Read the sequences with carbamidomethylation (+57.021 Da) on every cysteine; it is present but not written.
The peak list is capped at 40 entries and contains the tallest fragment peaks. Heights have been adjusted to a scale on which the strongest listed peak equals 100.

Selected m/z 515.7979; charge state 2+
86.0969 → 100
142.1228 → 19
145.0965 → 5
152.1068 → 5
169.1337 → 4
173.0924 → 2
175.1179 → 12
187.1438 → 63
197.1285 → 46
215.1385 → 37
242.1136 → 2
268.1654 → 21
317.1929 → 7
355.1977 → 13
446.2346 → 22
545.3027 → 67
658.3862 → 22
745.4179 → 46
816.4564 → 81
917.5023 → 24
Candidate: LTASIVEAAR
How sure: 0.99
PTMs: none
Share of listed intensity explained: 95%
Bonds covered: 8 of 9
Taxon: Pseudomonas putida
Observed mass: 1029.581 Da
Annotation:
86.0969 → 100 immonium L/I
142.1228 → 19 none
145.0965 → 5 int TA-CO
152.1068 → 5 none
169.1337 → 4 none
173.0924 → 2 int TA
175.1179 → 12 y(1)
187.1438 → 63 a(2)
197.1285 → 46 b(2)-H2O
215.1385 → 37 b(2)
242.1136 → 2 none
268.1654 → 21 b(3)-H2O
317.1929 → 7 y(3)
355.1977 → 13 b(4)-H2O
446.2346 → 22 y(4)
545.3027 → 67 y(5)
658.3862 → 22 y(6)
745.4179 → 46 y(7)
816.4564 → 81 y(8)
917.5023 → 24 y(9)

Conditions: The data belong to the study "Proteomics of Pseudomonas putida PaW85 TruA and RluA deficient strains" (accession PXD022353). The sample is from Pseudomonas putida KT2440. Sample conditions: strain: PaW85 (KT2440 isogenic); material: whole cells; genotype: wild type; medium: M9 glucose + casamino acids; time: mid-log phase. Digestion enzyme: trypsin. Recorded on LTQ Orbitrap XL.